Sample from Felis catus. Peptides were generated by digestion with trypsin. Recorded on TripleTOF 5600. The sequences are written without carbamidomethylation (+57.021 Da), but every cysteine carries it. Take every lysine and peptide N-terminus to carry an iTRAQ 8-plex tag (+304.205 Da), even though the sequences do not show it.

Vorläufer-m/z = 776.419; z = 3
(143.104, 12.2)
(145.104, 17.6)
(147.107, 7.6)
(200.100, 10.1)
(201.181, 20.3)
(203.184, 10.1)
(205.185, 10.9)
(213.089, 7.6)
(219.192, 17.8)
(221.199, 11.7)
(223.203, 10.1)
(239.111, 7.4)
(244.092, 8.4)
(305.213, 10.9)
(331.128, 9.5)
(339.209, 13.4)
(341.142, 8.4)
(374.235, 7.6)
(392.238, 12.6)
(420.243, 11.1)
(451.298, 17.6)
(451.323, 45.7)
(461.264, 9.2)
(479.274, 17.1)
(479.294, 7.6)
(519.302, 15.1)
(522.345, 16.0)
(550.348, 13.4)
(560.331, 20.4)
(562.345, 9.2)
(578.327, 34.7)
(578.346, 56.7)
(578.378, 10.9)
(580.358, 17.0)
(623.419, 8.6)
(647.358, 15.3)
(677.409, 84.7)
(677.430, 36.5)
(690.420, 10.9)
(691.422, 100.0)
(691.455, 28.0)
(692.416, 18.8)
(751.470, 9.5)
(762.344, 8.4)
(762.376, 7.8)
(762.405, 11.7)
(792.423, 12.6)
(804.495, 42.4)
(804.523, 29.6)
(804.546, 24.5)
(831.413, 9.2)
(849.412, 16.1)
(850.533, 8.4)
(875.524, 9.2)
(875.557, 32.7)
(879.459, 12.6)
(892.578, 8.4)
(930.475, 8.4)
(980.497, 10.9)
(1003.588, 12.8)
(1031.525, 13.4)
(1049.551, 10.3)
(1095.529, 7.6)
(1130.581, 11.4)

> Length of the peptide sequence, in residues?
Residues: 16.

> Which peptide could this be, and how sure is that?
{"SSVLIAQQTDTSDPEK": "99%"}

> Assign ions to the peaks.
451.323: y1; 580.358: y2; 677.409: y3; 339.209: y3++; 792.423: y4; 879.459: y5; 980.497: y6; 1095.529: y7; 762.376: y11++; 392.238: b1; 479.274: b2; 578.346: b3; 691.422: b4; 804.523: b5; 875.557: b6; 1003.588: b7; 562.345: y2-H2O; 461.264: b2-H2O; 560.331: b3-H2O; 550.348: a3; 200.100: int. AQ; 305.213: tag ion

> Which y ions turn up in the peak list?
y1, y2, y3, y4, y5, y6, y7 and y11.